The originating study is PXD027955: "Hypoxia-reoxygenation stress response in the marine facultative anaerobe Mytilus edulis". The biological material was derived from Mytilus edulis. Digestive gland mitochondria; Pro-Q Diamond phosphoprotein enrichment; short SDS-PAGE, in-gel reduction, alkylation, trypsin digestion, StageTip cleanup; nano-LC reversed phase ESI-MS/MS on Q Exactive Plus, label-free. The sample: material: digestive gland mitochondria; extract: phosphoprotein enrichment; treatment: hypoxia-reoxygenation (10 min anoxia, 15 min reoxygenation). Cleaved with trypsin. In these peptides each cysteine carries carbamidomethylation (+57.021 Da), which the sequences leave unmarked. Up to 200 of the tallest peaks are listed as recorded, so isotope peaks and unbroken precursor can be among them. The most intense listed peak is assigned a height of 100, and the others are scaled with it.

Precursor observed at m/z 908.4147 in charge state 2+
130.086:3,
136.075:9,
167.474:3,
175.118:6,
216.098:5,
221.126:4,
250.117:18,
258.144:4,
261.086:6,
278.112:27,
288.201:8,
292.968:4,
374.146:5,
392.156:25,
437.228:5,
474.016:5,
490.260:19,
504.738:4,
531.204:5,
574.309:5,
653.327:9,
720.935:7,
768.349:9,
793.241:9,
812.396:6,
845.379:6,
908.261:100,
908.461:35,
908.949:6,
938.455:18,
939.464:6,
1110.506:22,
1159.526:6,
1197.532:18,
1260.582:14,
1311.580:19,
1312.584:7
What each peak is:
y1-NH3: 130.086
immonium Y: 136.075
internal SQ: 216.098
a2: 250.117
y2-NH3: 258.144
b2-NH3: 261.086
b2: 278.112
b3-H2O: 374.146
b3: 392.156
y4: 490.260
y5: 653.327
y6: 768.349
y8: 938.455
y8 13C: 939.464
y10: 1110.506
y11: 1197.532
y12: 1311.580
y12 13C: 1312.584
Candidates, best first:
- NYNLNSGDGIDYSQQK (99%)
PTMs: none | Molecular formula: C76H114N22O30 | Calculated mass: 1814.8071 Da | Intensity explained: 49% | Bond coverage: 9 of 15 | Source protein: Parkin coregulated gene protein homolog,Parkin coregulated gene protein (MEDL_26191, A0A8S3RZQ4) | Protein positions: 197-212 | Protein's organism: Mytilus edulis | Residues whose order the peaks leave open: N1-Y2, G7-D8, G9-I10, S13-K16